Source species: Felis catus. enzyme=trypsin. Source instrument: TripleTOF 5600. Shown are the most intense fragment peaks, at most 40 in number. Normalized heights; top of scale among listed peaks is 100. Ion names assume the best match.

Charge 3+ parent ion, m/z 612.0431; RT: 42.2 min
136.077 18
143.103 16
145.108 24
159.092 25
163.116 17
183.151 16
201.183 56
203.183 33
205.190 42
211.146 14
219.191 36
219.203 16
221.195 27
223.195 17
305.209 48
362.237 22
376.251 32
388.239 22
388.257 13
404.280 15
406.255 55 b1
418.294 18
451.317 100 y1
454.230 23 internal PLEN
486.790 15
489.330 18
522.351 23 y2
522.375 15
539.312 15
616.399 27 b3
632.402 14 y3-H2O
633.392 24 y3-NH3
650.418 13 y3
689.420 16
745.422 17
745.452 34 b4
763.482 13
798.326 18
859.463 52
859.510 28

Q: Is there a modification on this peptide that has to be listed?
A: Yes, record an iTRAQ 8-plex tag on the N-terminus and an iTRAQ 8-plex tag on K11.

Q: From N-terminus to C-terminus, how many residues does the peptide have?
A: A total of 11 residues.

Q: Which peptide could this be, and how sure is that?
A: (+304.21)-TPLENLVLQAK(+304.21) (99%)

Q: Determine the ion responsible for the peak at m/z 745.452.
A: Peak m/z 745.452 -> b4: the first 4 residues (TPLE), charge 1+.